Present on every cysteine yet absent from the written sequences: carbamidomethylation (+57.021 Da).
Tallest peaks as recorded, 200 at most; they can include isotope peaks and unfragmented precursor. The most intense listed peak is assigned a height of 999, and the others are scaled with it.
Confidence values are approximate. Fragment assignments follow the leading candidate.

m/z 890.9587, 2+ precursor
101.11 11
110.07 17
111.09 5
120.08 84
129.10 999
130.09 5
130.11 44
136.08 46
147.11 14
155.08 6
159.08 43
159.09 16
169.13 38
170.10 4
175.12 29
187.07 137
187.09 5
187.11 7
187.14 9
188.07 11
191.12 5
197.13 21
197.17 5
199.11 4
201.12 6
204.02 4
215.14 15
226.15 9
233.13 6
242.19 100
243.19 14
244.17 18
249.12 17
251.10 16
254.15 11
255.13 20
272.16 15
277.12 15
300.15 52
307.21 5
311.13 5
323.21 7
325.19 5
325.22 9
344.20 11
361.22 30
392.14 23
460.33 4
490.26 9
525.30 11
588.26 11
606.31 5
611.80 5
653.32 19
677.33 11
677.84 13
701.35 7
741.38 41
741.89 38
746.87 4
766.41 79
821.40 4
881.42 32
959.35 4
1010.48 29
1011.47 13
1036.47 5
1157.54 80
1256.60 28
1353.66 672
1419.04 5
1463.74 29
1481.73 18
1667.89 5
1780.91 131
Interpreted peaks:
ion	m/z
immonium K	101.11
immonium F	120.08
immonium Y	136.08
a2	159.08
internal PV-CO	169.13
y1	175.12
b2	187.07
internal SV	187.11
internal PV	197.13
internal KP	226.15
internal LK	242.19
internal LK+i	243.19
internal FQ(+0.98)-CO	249.12
a3	272.16
internal FQ(+0.98)	277.12
b3	300.15
internal KPV	325.22
y3-NH3	344.20
y3	361.22
internal FQ(+0.98)D	392.14
y4	490.26
b5	525.30
internal PVFQ(+0.98)D	588.26
y5	653.32
y11(2+)	677.33
internal PVFQ(+0.98)DL	701.35
y12(2+)	741.38
y12(2+)+i	741.89
y6	766.41
y8	1010.48
y9	1157.54
y11	1353.66
y12-H2O	1463.74
p	1780.91
Matches:
* DALKPVFQ(+0.98)DLYESVR, very strong, 98%
Mods: deamidation on Q8 | Chemical formula: C81H125N19O26 | Monoisotopic mass: 1779.9043 Da | Precursor error: -0.8 ppm | Cleavages seen: 11 of 14 | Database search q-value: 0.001 | Protein match: Ketol-acid reductoisomerase, mitochondrial (DASC09_019000, A0AAV5QJB1) | Measured neutral mass: 1779.903 Da

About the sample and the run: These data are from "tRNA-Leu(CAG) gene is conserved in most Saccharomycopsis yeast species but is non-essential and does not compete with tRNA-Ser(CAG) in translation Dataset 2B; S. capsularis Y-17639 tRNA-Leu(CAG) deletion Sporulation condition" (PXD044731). Derived from Saccharomycopsis capsularis. Conditions of this sample: strain: NRRL Y-17639; genotype: tRNA-Leu(CAG) deletion; material: cells; treatment: sporulation condition; medium: YM agar; time: 24 days at 25 °C. Proteolysis was carried out with trypsin. Spectrometer: Q Exactive. Note that fragments of known charge are reported as if singly charged.